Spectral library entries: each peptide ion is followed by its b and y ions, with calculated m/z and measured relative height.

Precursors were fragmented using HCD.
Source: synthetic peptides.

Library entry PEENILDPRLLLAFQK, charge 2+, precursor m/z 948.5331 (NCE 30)
147.1128 [8] y1, 227.1026 [13] b2, 275.1714 [14] y2
356.1452 [14] b3, 422.2398 [13] y3, 470.1881 [17] b4
493.2769 [8] y4, 543.3452 [4] y9^2, 583.2722 [23] b5
606.3610 [5] y5, 702.3983 [5] b12^2, 737.9169 [8] b13^2
770.9641 [5] y13^2, 811.3832 [57] b7, 875.4803 [8] b15^2
1085.6830 [100] y9, 1200.7100 [10] y10, 1290.7052 [5] b11
1313.7939 [8] y11, 1403.7893 [6] b12, 1474.8264 [14] b13
1621.8948 [11] b14

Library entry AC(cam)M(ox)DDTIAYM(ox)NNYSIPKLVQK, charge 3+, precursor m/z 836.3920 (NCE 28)
147.1128 [11] y1, 232.0750 [44] b2, 275.1714 [17] y2
356.7394 [11] y6^2, 374.2398 [17] y3, 379.1104 [8] b3
487.3239 [10] y4, 494.1374 [7] b4, 609.1643 [10] b5
615.4188 [2] y5, 652.3721 [4] y11^2, 710.2120 [10] b6
712.4716 [100] y6, 725.8898 [13] y12^2, 807.4214 [25] y13^2
823.2961 [9] b7, 825.5557 [13] y7, 842.9400 [35] y14^2
894.3332 [10] b8, 899.4820 [11] y15^2, 912.5877 [35] y8
950.0059 [10] y16^2, 1007.5193 [8] y17^2, 1057.3965 [3] b9
1065.0328 [16] y18^2, 1075.6510 [16] y9, 1138.5505 [16] y19^2
1189.6940 [8] y10, 1303.7368 [13] y11, 1450.7722 [8] y12
1613.8356 [4] y13, 1684.8727 [6] y14

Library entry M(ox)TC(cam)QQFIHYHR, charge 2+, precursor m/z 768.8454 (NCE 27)
175.1190 [37] y1, 249.0903 [15] b2, 312.1779 [34] y2
409.1210 [15] b3, 475.2412 [66] y3, 612.3001 [100] y4
644.8038 [39] y9^2, 665.2382 [11] b5, 695.3277 [20] y10^2
725.3842 [34] y5, 872.4526 [36] y6, 1000.5112 [29] y7
1062.4496 [25] b8, 1128.5697 [18] y8, 1288.6003 [19] y9

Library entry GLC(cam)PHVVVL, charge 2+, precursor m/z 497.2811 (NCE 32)
132.1019 [79] y1, 171.1128 [23] b2, 231.1703 [32] y2
331.1435 [17] b3, 332.6654 [8] b6^2, 431.7338 [6] b8^2
565.2551 [28] b5, 566.3661 [17] y5, 663.4188 [11] y6
664.3235 [68] b6, 763.3920 [100] b7, 823.4495 [11] y7
862.4604 [39] b8

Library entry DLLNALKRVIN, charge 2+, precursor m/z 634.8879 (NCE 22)
133.0608 [18] y1, 229.1183 [16] b2, 246.1448 [16] y2
342.2024 [10] b3, 456.2453 [4] b4, 464.2903 [12] y8^2
501.3144 [13] y4, 512.3191 [16] b9^2, 520.8324 [13] y9^2
527.2824 [9] b5, 568.8611 [100] b10^2, 577.3744 [38] y10^2
629.4093 [9] y5, 640.3665 [8] b6, 742.4934 [9] y6
813.5305 [5] y7, 927.5734 [6] y8

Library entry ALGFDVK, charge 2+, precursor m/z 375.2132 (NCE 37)
147.1128 [86] y1, 185.1284 [19] b2, 242.1499 [2] b3
246.1812 [100] y2, 361.2082 [22] y3, 508.2766 [6] y4
565.2980 [38] y5, 678.3821 [2] y6

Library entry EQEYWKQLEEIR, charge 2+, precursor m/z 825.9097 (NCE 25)
175.1190 [25] y1, 258.1085 [23] b2, 288.2030 [68] y2
387.1510 [38] b3, 417.2456 [28] y3, 458.2665 [4] y7^2
546.2882 [29] y4, 550.2144 [26] b4, 551.3062 [9] y8^2
632.8379 [32] y9^2, 659.3723 [49] y5, 697.3591 [64] y10^2
736.2937 [30] b5, 761.3884 [43] y11^2, 787.4308 [87] y6
864.3887 [6] b6, 915.5258 [100] y7, 992.4472 [14] b7
1101.6051 [99] y8, 1105.5312 [11] b8, 1234.5739 [8] b9
1264.6685 [39] y9, 1363.6165 [25] b10, 1393.7111 [40] y10
1476.7006 [7] b11

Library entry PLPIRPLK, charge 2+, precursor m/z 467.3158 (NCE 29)
147.1128 [3] y1, 211.1441 [22] b2, 260.1969 [1] y2
357.2496 [1] y3, 362.2474 [41] y6^2, 418.7895 [4] y7^2
513.3508 [2] y4, 577.3820 [3] b5, 626.4348 [3] y5
723.4875 [100] y6, 836.5717 [4] y7

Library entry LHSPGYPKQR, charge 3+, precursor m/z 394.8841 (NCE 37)
175.1190 [33] y1, 216.1399 [1] y3^2, 251.1503 [47] b2
264.6663 [27] y4^2, 303.1775 [24] y2, 338.1823 [13] b3
346.1979 [4] y5^2, 374.7086 [1] y6^2, 423.2350 [14] y7^2
431.2725 [39] y3, 466.7511 [3] y8^2, 492.2565 [6] b5
528.3253 [100] y4, 655.3198 [1] b6, 691.3886 [10] y5
748.4100 [33] y6, 845.4628 [14] y7, 932.4948 [3] y8

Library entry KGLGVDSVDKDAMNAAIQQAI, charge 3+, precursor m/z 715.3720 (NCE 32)
132.1019 [52] y1, 186.1237 [3] b2, 203.1390 [59] y2
299.2078 [10] b3, 331.1976 [12] y3, 356.2292 [3] b4
378.7162 [2] b8^2, 455.2976 [21] b5, 459.2562 [5] y4
557.7906 [10] b11^2, 570.3246 [20] b6, 593.3091 [18] b12^2
637.3321 [2] y12^2, 657.3566 [7] b7, 658.8294 [17] b13^2
694.8456 [4] y13^2, 715.8508 [44] b14^2, 751.3694 [48] b15^2
756.4250 [16] b8, 786.8879 [100] b16^2, 787.8958 [29] y15^2
843.4300 [31] b17^2, 871.4520 [19] b9, 907.4593 [18] b18^2
971.4886 [5] b19^2, 999.5469 [5] b10, 1114.5739 [6] b11
1185.6110 [6] b12, 1316.6515 [2] b13

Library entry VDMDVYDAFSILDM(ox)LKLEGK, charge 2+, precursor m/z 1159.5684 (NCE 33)
147.1128 [4] y1, 204.1343 [16] y2, 215.1026 [40] b2
333.1768 [15] y3, 346.1431 [21] b3, 446.2609 [21] y4
461.1701 [100] b4, 560.2385 [22] b5, 574.3559 [21] y5
687.4399 [9] y6, 723.3018 [5] b6, 834.4753 [17] y7
838.3287 [5] b7, 909.3658 [5] b8, 929.4870 [4] y16^2
949.5023 [15] y8, 1052.5206 [4] y18^2, 1062.5863 [25] y9
1175.6704 [4] y10, 1262.7024 [29] y11, 1409.7709 [16] y12
1480.8080 [10] y13, 1595.8350 [12] y14, 1758.8982 [4] y15